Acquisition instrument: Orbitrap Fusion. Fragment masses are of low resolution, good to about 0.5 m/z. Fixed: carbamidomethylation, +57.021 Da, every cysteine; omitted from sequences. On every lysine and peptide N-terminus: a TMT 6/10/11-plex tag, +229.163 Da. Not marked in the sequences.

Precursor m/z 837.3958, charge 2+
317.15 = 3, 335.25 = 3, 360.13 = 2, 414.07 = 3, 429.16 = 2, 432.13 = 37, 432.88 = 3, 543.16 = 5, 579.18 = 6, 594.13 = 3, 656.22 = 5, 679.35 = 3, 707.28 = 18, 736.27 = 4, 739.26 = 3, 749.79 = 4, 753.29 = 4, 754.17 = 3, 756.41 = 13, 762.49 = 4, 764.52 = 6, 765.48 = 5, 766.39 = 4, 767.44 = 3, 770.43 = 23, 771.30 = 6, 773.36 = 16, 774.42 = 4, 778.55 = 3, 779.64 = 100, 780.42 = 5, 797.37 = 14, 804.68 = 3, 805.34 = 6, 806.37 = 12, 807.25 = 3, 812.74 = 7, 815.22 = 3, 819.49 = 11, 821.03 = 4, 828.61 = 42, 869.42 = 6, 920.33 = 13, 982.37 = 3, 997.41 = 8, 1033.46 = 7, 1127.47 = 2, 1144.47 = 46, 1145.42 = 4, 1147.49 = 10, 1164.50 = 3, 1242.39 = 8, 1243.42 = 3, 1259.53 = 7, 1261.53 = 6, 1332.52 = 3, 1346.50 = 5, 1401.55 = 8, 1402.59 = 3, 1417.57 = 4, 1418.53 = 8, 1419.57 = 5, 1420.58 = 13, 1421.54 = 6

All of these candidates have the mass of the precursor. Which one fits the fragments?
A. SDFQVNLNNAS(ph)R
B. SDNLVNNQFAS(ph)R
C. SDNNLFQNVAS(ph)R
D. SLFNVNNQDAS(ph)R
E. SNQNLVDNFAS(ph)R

Final answer: A, SDFQVNLNNAS(ph)R. b and y ion matches: 13 for A, 6 for B, 9 for C, 6 for D and 5 for E.

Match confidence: firm
Assignments: b1 = 317.15, b2-H2O = 414.07, y4-H3PO4 = 429.16, b2 = 432.13, y5-H3PO4 = 543.16, b3 = 579.18, y6-H3PO4 = 656.22, b4 = 707.28, y6-H2O = 736.27, y7-H3PO4 = 770.43, y7-H3PO4 isotope = 771.30, b5 = 806.37, b5 isotope = 807.25, p-H2O++ = 828.61, y8-H3PO4 = 869.42, b6 = 920.33, y9-H3PO4 = 997.41, b7 = 1033.46, y10-H3PO4 = 1144.47, y10-H3PO4 isotope = 1145.42, b8 = 1147.49, y10 = 1242.39, y10 isotope = 1243.42, y11-H3PO4 = 1259.53, b9 = 1261.53, b10 = 1332.52, b11-H3PO4 = 1401.55, b11-H3PO4 isotope = 1402.59